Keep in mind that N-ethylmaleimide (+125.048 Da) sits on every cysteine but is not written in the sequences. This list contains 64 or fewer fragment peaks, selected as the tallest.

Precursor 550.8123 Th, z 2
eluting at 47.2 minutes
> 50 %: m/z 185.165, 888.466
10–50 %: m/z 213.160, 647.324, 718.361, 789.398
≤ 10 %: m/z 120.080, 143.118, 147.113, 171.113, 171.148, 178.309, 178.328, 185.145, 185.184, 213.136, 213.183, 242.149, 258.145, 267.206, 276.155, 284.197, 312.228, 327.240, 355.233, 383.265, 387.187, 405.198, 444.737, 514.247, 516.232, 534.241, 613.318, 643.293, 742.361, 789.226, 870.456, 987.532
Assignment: LVVAAIEEEK (prob. 99%)
Modified residues: none | Molecular formula: C49H85N11O17 | Share of listed intensity explained: 94% | Backbone bonds with an ion: 9 of 9 | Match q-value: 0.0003 | Protein's organism: Rhodotorula toruloides | Precursor neutral mass: 1099.610 Da
Peak labels: 143.118 internal-VA-CO, 147.113 y1, 171.113 internal-VA, 185.165 a2, 213.160 b2, 242.149 internal-VAA, 258.145 y2-H2O, 276.155 y2, 312.228 b3, 355.233 internal-VAAI, 383.265 b4, 387.187 y3-H2O, 405.198 y3, 444.737 y8²⁺, 516.232 y4-H2O, 534.241 y4, 647.324 y5, 718.361 y6, 789.398 y7, 870.456 y8-H2O, 888.466 y8, 987.532 y9

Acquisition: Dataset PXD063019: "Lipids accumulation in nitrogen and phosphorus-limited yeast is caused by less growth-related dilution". The study covers Yarrowia lipolytica and Rhodotorula toruloides. Sample conditions: strain: IFO0880; material: cells; method: label-free data-dependent acquisition, Orbitrap Fusion Lumos. Digestion: trypsin. Acquired with HCD fragmentation.